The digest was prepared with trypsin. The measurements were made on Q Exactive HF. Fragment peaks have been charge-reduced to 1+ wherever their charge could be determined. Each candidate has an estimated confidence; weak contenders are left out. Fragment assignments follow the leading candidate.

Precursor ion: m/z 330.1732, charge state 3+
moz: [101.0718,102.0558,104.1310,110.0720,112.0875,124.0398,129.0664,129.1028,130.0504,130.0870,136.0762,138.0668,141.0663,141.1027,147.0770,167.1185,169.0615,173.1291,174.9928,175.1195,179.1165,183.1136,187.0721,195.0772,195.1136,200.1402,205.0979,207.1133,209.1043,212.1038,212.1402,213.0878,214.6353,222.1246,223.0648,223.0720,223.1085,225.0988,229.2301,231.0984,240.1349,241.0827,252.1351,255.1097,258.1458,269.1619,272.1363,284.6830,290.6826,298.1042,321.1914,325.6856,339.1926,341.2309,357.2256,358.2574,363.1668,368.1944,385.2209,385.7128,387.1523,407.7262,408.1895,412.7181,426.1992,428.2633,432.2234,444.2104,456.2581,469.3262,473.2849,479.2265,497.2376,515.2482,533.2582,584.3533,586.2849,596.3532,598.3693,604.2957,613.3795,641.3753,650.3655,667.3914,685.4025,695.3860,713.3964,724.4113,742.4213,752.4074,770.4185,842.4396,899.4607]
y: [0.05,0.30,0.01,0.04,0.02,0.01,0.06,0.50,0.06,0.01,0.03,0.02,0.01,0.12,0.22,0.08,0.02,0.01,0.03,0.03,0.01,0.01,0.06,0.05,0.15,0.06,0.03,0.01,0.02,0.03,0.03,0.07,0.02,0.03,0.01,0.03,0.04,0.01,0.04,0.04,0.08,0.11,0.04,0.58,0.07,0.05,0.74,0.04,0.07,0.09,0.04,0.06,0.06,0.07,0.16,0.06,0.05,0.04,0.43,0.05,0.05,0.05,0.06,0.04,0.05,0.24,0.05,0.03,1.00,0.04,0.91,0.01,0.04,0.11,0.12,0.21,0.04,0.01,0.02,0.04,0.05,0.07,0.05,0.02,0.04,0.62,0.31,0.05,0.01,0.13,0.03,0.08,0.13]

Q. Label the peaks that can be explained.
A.
- y2, 147.08
- y5, 533.26
- y6, 604.30
- b2, 272.14
- b3, 385.22
- b4, 456.26
- b5, 584.35
- b6, 713.40
- b7, 842.44
- b8, 899.46
- y2-H2O, 129.07
- y4-H2O, 387.15
- y5-H2O, 515.25
- y6-H2O, 586.28
- b2-NH3, 255.11
- b3-NH3, 368.19
- b6-H2O, 695.39
- b7-H2O^2, 412.72
- a3, 357.23
- a4, 428.26
- a6, 685.40
- int EG-H2O, 169.06
- int EG, 187.07
- int AK, 200.14
- int KE-H2O, 240.13
- int KE, 258.15
- int RIA, 341.23
- int KEEG, 444.21
- int RIAK, 469.33
- E immonium, 102.06
- R-NH3 immonium, 112.09

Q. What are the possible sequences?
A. DRIAKEEGA (secure, 99%)

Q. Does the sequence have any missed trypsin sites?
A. No cut occurred after R2 and K5, so the count is 2.

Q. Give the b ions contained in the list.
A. b2, b3, b4, b5, b6, b7 and b8.